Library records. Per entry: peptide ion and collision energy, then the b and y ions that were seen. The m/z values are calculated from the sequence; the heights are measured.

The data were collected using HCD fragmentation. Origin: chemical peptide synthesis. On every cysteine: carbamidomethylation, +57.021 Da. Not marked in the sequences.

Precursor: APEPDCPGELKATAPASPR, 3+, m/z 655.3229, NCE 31
1) 169.097 (23) b2+
2) 175.119 (1) y1+
3) 264.150 (7) y5++
4) 272.172 (2) y2+
5) 298.140 (18) b3+
6) 359.204 (2) y3+
7) 430.241 (2) y4+
8) 449.759 (4) y9++
9) 506.301 (4) y10++
10) 527.294 (34) y5+
11) 598.331 (11) y6+
12) 599.333 (4) y12++
13) 633.295 (2) b12++
14) 647.859 (17) y13++
15) 670.250 (3) b6+
16) 683.819 (1) b13++
17) 699.378 (20) y7+
18) 727.875 (22) y14++
19) 770.416 (28) y8+
20) 785.388 (6) y15++
21) 833.914 (100) y16++
22) 898.436 (15) y17++
23) 946.962 (2) y18++
24) 953.367 (5) b9+
25) 1011.595 (4) y10+
26) 1066.451 (5) b10+
27) 1294.711 (5) y13+

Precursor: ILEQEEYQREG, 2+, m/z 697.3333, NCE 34
1) 205.082 (2) y2+
2) 227.175 (89) b2+
3) 356.218 (15) b3+
4) 361.183 (43) y3+
5) 484.277 (3) b4+
6) 489.242 (40) y4+
7) 519.728 (2) y8++
8) 584.249 (1) y9++
9) 613.319 (2) b5+
10) 652.305 (65) y5+
11) 781.348 (60) y6+
12) 910.390 (69) y7+
13) 1038.449 (58) y8+
14) 1167.491 (100) y9+
15) 1280.575 (26) y10+

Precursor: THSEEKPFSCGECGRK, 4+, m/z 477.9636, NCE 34
1) 147.113 (18) y1+
2) 239.114 (81) b2+
3) 260.637 (16) y4++
4) 325.158 (3) y5++
5) 326.146 (11) b3+
6) 353.669 (6) y6++
7) 360.235 (22) y3+
8) 399.843 (39) y10+++
9) 405.193 (6) b7++
10) 433.684 (14) y7++
11) 455.188 (11) b4+
12) 477.200 (35) y8++
13) 478.727 (7) b8++
14) 520.266 (47) y4+
15) 550.734 (40) y9++
16) 557.580 (29) y14+++
17) 584.231 (17) b5+
18) 599.261 (100) y10++
19) 603.267 (8) y15+++
20) 630.769 (7) b11++
21) 649.309 (12) y5+
22) 663.308 (7) y11++
23) 695.291 (6) b12++
24) 706.330 (34) y6+
25) 712.326 (4) b6+
26) 727.829 (4) y12++
27) 866.361 (18) y7+
28) 953.393 (29) y8+
29) 1100.461 (10) y9+
30) 1197.514 (5) y10+

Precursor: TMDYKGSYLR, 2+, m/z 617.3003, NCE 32
1) 175.119 (24) y1+
2) 233.095 (17) b2+
3) 288.203 (4) y2+
4) 348.122 (48) b3+
5) 362.211 (13) y6++
6) 443.743 (16) y7++
7) 451.266 (4) y3+
8) 501.256 (21) y8++
9) 538.298 (8) y4+
10) 566.776 (12) y9++
11) 595.320 (100) y5+
12) 723.415 (50) y6+
13) 886.478 (33) y7+
14) 1001.505 (62) y8+

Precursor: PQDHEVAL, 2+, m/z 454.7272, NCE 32
1) 132.102 (28) y1+
2) 203.139 (28) y2+
3) 226.119 (6) b2+
4) 239.606 (13) b4++
5) 304.127 (100) b5++
6) 341.146 (9) b3+
7) 353.661 (36) b6++
8) 389.180 (11) b7++
9) 478.204 (35) b4+
10) 607.247 (78) b5+
11) 706.315 (18) b6+
12) 777.353 (10) b7+
13) 811.394 (2) y7+

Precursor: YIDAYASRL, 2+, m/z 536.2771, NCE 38
1) 132.102 (12) y1+
2) 277.155 (8) b2+
3) 288.203 (2) y2+
4) 375.235 (5) y3+
5) 392.182 (10) b3+
6) 446.272 (17) y4+
7) 609.336 (23) y5+
8) 680.373 (47) y6+
9) 795.400 (100) y7+
10) 908.484 (10) y8+

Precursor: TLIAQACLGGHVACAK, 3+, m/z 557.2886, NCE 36
1) 147.113 (21) y1+
2) 215.139 (99) b2+
3) 218.150 (13) y2+
4) 328.223 (14) b3+
5) 343.176 (3) y6++
6) 378.181 (20) y3+
7) 400.198 (15) y8++
8) 449.218 (45) y4+
9) 456.740 (9) y9++
10) 536.755 (18) y10++
11) 548.286 (21) y5+
12) 572.273 (23) y11++
13) 611.324 (3) b12++
14) 636.303 (6) y12++
15) 671.821 (19) y13++
16) 685.345 (16) y6+
17) 728.363 (3) y14++
18) 742.366 (22) y7+
19) 799.388 (100) y8+
20) 912.472 (41) y9+
21) 1072.503 (33) y10+
22) 1143.540 (40) y11+